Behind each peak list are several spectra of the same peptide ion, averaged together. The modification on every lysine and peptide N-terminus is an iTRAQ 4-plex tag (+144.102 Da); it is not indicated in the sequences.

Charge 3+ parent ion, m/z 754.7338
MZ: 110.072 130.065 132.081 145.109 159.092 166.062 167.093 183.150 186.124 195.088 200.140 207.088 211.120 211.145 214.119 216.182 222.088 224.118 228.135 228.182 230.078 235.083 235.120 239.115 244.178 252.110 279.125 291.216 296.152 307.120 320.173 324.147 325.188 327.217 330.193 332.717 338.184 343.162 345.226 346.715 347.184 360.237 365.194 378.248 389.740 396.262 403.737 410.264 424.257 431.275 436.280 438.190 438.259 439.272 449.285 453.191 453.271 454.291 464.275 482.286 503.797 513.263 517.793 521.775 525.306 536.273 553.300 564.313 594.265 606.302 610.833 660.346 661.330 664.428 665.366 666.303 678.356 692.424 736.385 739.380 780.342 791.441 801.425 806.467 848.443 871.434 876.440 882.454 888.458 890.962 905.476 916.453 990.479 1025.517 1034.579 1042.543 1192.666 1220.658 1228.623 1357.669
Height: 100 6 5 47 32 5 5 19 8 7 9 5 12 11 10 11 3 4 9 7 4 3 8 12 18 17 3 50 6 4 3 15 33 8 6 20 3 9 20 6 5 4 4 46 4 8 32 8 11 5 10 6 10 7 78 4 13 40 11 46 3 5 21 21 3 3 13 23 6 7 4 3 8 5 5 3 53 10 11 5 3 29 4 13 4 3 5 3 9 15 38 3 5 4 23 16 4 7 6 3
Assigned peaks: 110.072 Imm-H, 449.285 y3, 678.356 y5, 291.216 y1, 145.109 intact tag, 378.248 y2, 482.286 b3, 454.291 a3, 905.476 y7, 325.188 internal PIN, 159.092 Imm-W, 403.737 b6++, 791.441 y6, 564.313 y4, 1034.579 b8, 517.793 b8++, 521.775 y8++, 345.226 b2, 183.150 internal PI-CO, 244.178 b1, 252.110 internal HN, 1042.543 y8, 890.962 y14++, 324.147 internal WH, 806.467 b6, 553.300 internal PINVE, 453.271 b7++, 211.120 internal TH-CO, 239.115 internal TH, 464.275 b3-H2O, 211.145 internal PI, 216.182 a1, 736.385 b11++, 424.257 internal PINV, 692.424 b5, 214.119 internal NV, 228.135 internal IN, 888.458 y7-NH3, 343.162 internal NVE, 200.140 internal IN-CO, 327.217 b2-H2O, 186.124 internal NV-CO, 235.120 internal HP, 661.330 y5-NH3, 606.302 y9-NH3++, 1220.658 b9, 1228.623 y9, 438.190 internal WHN, 296.152 internal WH-CO, 346.715 b5++, 739.380 internal PINVEW, 513.263 y8-NH3++, 431.275 y3-H2O, 664.428 a5, 365.194 internal HNI, 610.833 b9++, 230.078 internal ND, 224.118 internal HN-CO, 1192.666 a9, 360.237 y2-H2O, 453.191 internal EWH, 1025.517 y8-NH3, 882.454 y14-NH3++, 660.346 y5-H2O
Proposed peptide: VTHPINVEWHNINDASK
Certainty: very high, 99%
Formula: C95[13C]6H156N28[15N]2O29
Intensity explained: 85%
Cleavages seen: 15 of 16
Residues whose order the peaks leave open: P4-I5

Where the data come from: Biological source: Plasmodium falciparum. The technique used to fragment the peptides was HCD.